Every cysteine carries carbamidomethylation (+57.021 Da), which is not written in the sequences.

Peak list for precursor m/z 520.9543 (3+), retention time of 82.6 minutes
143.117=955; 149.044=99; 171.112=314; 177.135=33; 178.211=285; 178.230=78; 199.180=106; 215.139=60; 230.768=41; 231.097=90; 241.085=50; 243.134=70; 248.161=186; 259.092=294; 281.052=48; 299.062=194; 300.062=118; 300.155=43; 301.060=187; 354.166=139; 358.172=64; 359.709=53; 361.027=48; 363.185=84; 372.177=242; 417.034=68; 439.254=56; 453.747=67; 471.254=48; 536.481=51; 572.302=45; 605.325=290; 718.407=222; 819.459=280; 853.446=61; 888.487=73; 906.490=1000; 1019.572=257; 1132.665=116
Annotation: y2 248.161, y3 363.185, y4 605.325, y5 718.407, y5(2+) 359.709, y6 819.459, y7 906.490, y7(2+) 453.747, y8 1019.572, y9 1132.665, b2 171.112, b3 300.155, a2 143.117, int(TL) 215.139, int(EE-28) 231.097, int(LE) 243.134, int(EE) 259.092, int(LEE-18) 354.166, int(K[GG]D) 358.172, int(LEE) 372.177, int(LK[GG]D) 471.254, int(TLK[GG]D) 572.302
Candidate: GLEELISTLK[GG]DTK, 99%
Modified residues: a diglycine remnant of ubiquitin on K10; Formula: C67H117N17O25; Monoisotopic mass: 1559.8407 Da; Intensity explained: 76%; Bonds covered: 10 of 12; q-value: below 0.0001; Protein: Centrosomal protein of 290 kDa (CEP290, O15078); Protein positions: 1327-1339; Species: Homo sapiens; Observed mass: 1559.841 Da; Order not shown by the fragments: G1-L2, T12-K13

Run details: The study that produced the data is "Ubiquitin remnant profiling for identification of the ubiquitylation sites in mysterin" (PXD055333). Sample organism: Homo sapiens. Sample conditions: strain: HEK293T; material: cells; genotype: mysterin wild type overexpression; extract: K-ε-GG ubiquitin remnant peptide enrichment. The digestion used trypsin. Peptides were fragmented with HCD and the spectra were recorded on Orbitrap Fusion Lumos.